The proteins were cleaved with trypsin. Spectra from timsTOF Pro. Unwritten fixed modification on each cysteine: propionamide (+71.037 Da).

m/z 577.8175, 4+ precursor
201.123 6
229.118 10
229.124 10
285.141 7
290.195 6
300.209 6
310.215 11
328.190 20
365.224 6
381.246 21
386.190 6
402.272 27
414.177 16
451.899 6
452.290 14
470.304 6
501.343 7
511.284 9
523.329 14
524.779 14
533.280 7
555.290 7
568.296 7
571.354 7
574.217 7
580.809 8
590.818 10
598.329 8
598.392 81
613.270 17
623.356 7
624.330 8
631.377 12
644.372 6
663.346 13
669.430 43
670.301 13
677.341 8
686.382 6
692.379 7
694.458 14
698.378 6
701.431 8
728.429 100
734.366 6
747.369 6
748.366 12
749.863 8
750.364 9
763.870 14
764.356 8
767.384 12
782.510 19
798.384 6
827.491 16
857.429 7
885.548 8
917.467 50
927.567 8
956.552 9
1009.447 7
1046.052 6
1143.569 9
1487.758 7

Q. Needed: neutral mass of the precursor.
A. Using (m/z − 1.00728) × 4, the mass is 2307.241 Da.

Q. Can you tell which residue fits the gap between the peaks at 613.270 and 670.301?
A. The two peaks differ by 57.031; this matches glycine (G), residue mass 57.021.

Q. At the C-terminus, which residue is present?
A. Lysine, K.

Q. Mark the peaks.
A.
y4	402.27
y5	501.34
y6	598.39
y7	669.43
y8	782.51
y9	956.55
b3	414.18
b5	613.27
b6	670.30
b7	798.38
b10++	533.28
b13++	763.87
b19++	1046.05
y2-NH3	201.12
b11-H2O++	580.81
int PVL	310.22
int PVLAA	452.29

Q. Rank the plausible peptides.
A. EFHQAGKPIGLCCIAPVLAAK
Assignment confidence: high, 99%
Close rivals: none

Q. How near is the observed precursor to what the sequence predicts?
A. The deviation from the calculated m/z of 577.8131 is +7.7 ppm.

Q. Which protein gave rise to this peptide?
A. Glutamine amidotransferase-like class 1 domain-containing protein 3, mitochondrial (GATD3, P0DPI2), residues 165 to 185.

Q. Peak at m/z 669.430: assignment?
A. The signal at m/z 669.430 corresponds to y7, namely the last 7 residues (APVLAAK), charge 1+.